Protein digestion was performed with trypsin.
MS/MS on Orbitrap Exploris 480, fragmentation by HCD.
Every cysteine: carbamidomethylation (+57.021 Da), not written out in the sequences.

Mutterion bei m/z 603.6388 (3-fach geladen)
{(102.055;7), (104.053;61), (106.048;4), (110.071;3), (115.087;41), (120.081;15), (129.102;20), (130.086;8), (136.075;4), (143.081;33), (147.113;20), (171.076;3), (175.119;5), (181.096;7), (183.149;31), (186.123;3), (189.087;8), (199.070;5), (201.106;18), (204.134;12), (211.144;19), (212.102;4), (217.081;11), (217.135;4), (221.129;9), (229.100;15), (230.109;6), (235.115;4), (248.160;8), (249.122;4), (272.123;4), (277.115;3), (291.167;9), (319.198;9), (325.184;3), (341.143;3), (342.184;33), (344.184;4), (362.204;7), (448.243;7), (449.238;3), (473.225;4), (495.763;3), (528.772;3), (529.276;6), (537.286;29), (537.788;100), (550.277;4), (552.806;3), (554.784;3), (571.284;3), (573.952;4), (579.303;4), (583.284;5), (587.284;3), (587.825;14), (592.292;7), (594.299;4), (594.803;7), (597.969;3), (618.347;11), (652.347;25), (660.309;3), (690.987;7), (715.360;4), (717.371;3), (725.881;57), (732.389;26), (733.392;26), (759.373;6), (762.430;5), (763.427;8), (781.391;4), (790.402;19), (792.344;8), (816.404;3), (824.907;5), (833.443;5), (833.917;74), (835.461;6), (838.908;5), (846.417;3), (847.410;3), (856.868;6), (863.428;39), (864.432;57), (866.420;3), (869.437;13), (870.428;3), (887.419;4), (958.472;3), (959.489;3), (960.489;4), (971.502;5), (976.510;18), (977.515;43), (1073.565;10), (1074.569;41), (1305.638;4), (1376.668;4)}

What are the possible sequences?
AASEFEALRLETEASGK (0.99)

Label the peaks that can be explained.
102.055 -> imm. E, 115.087 -> a2, 120.081 -> imm. F, 129.102 -> y1-H2O, 130.086 -> y1-NH3, 143.081 -> b2, 147.113 -> y1, 186.123 -> y2-H2O, 204.134 -> y2, 212.102 -> b3-H2O, 291.167 -> y3, 341.143 -> b4-H2O, 344.184 -> internal LET, 362.204 -> y4, 495.763 -> y9++, 587.825 -> y11++, 592.292 -> y6, 597.969 -> parent-NH3+++, 652.347 -> y12++, 717.371 -> y13-NH3++, 725.881 -> y13++, 781.391 -> y14-H2O++, 790.402 -> y14++, 816.404 -> y8-H2O, 824.907 -> y15-H2O++, 833.917 -> y15++, 869.437 -> y16++, 958.472 -> b9-NH3
Probable second peptide in the scan: MPIMNGLEATK (2+), giving 229.100 -> b2, 248.160 -> y2, 319.198 -> y3, 342.184 -> b3, 448.243 -> y4, 473.225 -> b4, 618.347 -> y6, 732.389 -> y7, 863.428 -> y8, 976.510 -> y9, 1073.565 -> y10